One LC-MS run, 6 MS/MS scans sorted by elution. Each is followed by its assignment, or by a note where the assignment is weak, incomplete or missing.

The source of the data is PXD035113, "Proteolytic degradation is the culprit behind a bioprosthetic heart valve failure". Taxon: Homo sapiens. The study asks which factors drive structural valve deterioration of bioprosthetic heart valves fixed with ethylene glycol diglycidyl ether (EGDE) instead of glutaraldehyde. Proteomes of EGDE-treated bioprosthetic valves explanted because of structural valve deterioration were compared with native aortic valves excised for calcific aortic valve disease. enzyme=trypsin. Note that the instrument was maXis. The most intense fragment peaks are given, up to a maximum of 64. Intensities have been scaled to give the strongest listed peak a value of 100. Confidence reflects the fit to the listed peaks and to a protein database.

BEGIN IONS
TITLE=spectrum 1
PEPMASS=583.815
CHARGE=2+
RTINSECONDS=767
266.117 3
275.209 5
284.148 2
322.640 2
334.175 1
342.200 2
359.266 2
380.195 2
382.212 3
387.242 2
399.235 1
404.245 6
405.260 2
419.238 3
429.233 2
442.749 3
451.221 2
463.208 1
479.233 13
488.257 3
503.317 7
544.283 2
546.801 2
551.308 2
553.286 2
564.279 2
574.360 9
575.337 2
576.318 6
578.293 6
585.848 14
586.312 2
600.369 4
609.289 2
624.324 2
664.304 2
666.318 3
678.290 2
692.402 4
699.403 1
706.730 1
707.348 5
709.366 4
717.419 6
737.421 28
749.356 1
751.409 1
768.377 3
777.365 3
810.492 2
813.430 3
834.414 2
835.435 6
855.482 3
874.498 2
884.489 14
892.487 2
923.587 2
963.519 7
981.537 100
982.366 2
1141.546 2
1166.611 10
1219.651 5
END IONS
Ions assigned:
y2: 275.209
y3: 404.245
y4: 503.317
y5: 574.360
y6: 737.421
y7: 884.489
y7++: 442.749
y8: 981.537
b6: 664.304
y8-H2O: 963.519
b3-NH3: 266.117
int(YAV): 334.175
int(PFYA): 479.233
Sequence: GQPFYAVEKK (prob. 99%)
Backbone bonds with an ion: 7 of 9
Protein's organism: Homo sapiens
Observed mass: 1165.615 Da

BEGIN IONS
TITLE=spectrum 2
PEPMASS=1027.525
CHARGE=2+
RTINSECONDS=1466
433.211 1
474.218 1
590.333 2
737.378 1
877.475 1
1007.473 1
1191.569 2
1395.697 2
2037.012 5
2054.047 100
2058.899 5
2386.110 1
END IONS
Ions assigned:
y6: 737.378
b4: 433.211
y4-NH3: 474.218
precursor: 2054.047
Sequence: TTVMVKNEDSLVFVQTDK (prob. 60%)
Observed mass: 2053.035 Da

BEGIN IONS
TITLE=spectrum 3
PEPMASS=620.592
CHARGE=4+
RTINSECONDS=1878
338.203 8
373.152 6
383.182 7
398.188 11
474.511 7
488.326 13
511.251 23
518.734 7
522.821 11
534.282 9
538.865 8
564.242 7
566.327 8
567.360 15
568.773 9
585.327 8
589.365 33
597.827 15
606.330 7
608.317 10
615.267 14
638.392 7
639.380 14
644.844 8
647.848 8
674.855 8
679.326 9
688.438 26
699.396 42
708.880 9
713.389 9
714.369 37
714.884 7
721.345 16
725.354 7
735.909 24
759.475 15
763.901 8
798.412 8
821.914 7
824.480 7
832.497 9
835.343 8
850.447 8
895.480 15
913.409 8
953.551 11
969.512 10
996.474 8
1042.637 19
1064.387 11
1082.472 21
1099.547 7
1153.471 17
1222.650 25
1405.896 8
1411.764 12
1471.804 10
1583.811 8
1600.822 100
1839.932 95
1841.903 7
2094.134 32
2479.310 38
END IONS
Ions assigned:
y5: 638.392
b7: 713.389
b8: 850.447
b11++: 606.330
b13++: 714.369
b14++: 763.901
b17: 1841.903
b11-NH3++: 597.827
b12-H2O++: 647.848
precursor: 2479.310
Sequence: GRGELVTHFLTTDVDSLSYLKK (prob. 90%)
Backbone bonds with an ion: 6 of 21
Protein's organism: Homo sapiens
Observed mass: 2478.339 Da

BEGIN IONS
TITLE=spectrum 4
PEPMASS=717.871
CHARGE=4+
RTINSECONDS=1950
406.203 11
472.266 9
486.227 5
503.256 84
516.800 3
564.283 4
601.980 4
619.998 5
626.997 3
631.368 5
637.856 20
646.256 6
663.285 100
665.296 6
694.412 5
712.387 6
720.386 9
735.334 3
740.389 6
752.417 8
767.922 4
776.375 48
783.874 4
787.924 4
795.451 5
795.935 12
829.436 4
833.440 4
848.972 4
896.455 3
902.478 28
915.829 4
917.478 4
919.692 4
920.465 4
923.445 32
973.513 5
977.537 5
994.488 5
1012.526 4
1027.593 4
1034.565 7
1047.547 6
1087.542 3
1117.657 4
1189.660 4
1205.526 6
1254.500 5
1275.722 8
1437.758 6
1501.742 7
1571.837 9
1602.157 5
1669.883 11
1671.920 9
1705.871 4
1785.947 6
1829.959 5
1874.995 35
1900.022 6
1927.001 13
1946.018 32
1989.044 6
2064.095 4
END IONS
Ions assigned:
y4: 406.203
y5: 503.256
y6: 663.285
y7: 776.375
y8: 923.445
y9: 994.488
b12++: 637.856
b17++: 902.478
b17+++: 601.980
b18: 1874.995
b19: 1946.018
b19++: 973.513
y5-NH3: 486.227
y6-NH3: 646.256
b7-NH3: 740.389
b15-H2O: 1571.837
b17-H2O: 1785.947
Sequence: LEKEVGTPHGIILDSVDAAFIC[Carbamidomethyl]PGSSR (prob. 90%)
Backbone bonds with an ion: 8 of 26
Protein's organism: Homo sapiens
Observed mass: 2867.455 Da

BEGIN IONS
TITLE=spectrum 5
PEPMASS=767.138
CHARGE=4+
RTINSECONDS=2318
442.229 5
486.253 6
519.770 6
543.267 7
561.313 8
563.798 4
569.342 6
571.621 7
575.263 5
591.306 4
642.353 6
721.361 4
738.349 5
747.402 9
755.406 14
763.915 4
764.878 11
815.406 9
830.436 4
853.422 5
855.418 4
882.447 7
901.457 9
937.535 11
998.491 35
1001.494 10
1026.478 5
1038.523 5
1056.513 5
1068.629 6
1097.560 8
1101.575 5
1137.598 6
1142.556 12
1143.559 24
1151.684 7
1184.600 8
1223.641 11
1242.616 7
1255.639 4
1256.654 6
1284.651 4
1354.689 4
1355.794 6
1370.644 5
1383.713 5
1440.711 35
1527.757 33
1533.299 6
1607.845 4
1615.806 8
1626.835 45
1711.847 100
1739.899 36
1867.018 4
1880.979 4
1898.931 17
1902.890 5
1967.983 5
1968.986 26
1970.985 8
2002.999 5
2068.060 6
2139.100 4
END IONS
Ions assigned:
y8: 830.436
y9: 901.457
y10: 1038.523
y10++: 519.770
y11: 1137.598
y12: 1284.651
y16: 1711.847
y19: 1968.986
y20: 2068.060
b7: 755.406
b9: 998.491
b10: 1097.560
b11: 1184.600
b13: 1354.689
y9-H2O++: 442.229
b8-NH3: 853.422
b17-H2O++: 882.447
int(PGC[Carbamidomethyl]IF): 575.263
Sequence: GLRDEALDQVSGIPGC[Carbamidomethyl]IFVHASGFIGGHR (prob. 90%)
Backbone bonds with an ion: 10 of 28
Protein's organism: Homo sapiens
Observed mass: 3064.523 Da

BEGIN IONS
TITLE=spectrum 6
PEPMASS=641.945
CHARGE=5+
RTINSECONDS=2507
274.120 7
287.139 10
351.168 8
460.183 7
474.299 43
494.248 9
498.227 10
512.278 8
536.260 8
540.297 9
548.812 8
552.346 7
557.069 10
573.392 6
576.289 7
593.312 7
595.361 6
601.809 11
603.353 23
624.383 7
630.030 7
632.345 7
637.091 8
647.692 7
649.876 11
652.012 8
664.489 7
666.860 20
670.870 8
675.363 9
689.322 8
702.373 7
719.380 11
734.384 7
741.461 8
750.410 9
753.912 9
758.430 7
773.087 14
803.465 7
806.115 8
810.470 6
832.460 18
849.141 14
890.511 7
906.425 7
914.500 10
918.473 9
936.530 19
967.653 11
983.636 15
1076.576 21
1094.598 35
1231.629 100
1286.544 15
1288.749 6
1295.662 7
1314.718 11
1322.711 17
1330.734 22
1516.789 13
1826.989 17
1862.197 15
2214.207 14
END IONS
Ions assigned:
y4: 474.299
y8: 936.530
y9++: 512.278
y10: 1094.598
y12: 1330.734
y13: 1516.789
y10-H2O: 1076.576
Sequence: AGFSWIEVTFKNPLVWVHASPEHVVVTR (prob. 60%)
Observed mass: 3204.689 Da